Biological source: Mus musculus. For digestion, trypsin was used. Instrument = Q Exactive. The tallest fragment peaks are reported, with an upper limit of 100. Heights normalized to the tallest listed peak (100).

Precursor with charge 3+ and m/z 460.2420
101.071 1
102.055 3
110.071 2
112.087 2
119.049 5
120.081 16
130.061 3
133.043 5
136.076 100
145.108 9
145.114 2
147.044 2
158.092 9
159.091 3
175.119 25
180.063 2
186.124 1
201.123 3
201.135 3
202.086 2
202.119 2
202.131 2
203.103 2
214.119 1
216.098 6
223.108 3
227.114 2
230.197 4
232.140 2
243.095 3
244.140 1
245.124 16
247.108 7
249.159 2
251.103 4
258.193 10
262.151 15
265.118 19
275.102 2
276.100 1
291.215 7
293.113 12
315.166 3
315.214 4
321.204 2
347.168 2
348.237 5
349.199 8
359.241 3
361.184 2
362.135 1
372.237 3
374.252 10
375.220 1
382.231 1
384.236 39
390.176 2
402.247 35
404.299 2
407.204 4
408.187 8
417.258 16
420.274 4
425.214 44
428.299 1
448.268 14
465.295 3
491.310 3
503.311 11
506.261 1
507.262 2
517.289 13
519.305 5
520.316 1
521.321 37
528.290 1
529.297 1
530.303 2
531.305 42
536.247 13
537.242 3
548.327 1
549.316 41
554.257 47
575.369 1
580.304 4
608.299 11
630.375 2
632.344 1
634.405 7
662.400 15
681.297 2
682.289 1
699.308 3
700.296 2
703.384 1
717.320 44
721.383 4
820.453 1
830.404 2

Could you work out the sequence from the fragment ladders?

Charge 3+ and m/z 460.2420 put the neutral mass of the precursor at 1377.704 Da.

Reading from the C-terminal end, the y series starts at water plus a proton (19.018):
y1 175.119: +156.101 = R
y2 262.151: +87.032 = S
y3 425.214: +163.063 = Y
y4 554.257: +129.043 = E
y5 717.320: +163.063 = Y
y6 830.404: +113.084 = L/I
Remainder from the last y ion to MH+: 548.31 = a gap (residues unknown)

b series, N-terminal residue first, counted from a proton (1.007):
b1 258.193: +257.186 = L/I with the terminal +144.10
b2 315.214: +57.021 = G
b3 402.247: +87.033 = S
b4 549.316: +147.069 = F
b5 662.400: +113.084 = L/I

The peptide [iTRAQ4plex]-LGSFLYEYSR is the match, with a theoretical mass of 1377.705 Da. The mass differences alone cannot distinguish L from I.

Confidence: firm, 99%
Ion assignments: 175.119 y1 | 262.151 y2 | 425.214 y3 | 554.257 y4 | 717.320 y5 | 830.404 y6 | 258.193 b1 | 315.214 b2 | 402.247 b3 | 549.316 b4 | 662.400 b5 | 158.092 y1-NH3 | 244.140 y2-H2O | 245.124 y2-NH3 | 407.204 y3-H2O | 408.187 y3-NH3 | 536.247 y4-H2O | 699.308 y5-H2O | 700.296 y5-NH3 | 384.236 b3-H2O | 531.305 b4-H2O | 230.197 a1 | 374.252 a3 | 521.321 a4 | 634.405 a5 | 223.108 int. YS-CO | 251.103 int. YS | 265.118 int. YE-CO | 275.102 int. YE-H2O | 293.113 int. YE | 102.055 imm. E | 112.087 imm. R-NH3 | 120.081 imm. F | 136.076 imm. Y | 145.108 tag ion